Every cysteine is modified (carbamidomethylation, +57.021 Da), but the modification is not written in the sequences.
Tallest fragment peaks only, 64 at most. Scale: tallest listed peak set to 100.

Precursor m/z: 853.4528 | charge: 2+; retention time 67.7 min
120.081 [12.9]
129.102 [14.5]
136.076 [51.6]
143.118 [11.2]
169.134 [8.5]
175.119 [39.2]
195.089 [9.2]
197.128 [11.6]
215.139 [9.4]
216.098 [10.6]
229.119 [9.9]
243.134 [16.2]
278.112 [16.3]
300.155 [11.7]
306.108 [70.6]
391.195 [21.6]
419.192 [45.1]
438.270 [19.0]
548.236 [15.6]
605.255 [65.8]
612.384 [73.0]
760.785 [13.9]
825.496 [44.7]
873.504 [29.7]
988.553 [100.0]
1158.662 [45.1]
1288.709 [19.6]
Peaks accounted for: 988.553 = y(9), 612.384 = y(6), 306.108 = b(2), 605.255 = b(5), 136.076 = Y immonium, 419.192 = b(3), 1158.662 = y(11), 825.496 = y(8), 175.119 = y(1), 391.195 = a(3), 438.270 = PVAAV internal, 278.112 = a(2), 243.134 = LE internal, 548.236 = b(4), 300.155 = LEG internal, 197.128 = VP internal, 215.139 = LE-CO internal, 169.134 = VP-CO internal
Top hit: [Formyl]-NYLEGIYNVPVAAVR (confidence 90%)
Precursor error: +4.4 ppm
Bond coverage: 8 of 14
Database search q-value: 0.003
Protein match: Large ribosomal subunit protein uL23m (MRPL23, Q16540)
Location: 55-69
Neutral mass: 1704.891 Da
Residues whose order the peaks leave open: N1-Y2, N8-V9, P10-V14

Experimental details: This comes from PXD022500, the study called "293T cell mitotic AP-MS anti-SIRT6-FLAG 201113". The sample originates from Homo sapiens. The sample: strain: HEK293T; material: cells; treatment: paclitaxel (mitotic arrest); time: mitosis; medium: DMEM with 10% fetal bovine serum; extract: anti-FLAG immunoprecipitation, in-gel digest. Digestion of the proteins employed trypsin. MS/MS on Q Exactive HF, fragmentation by HCD.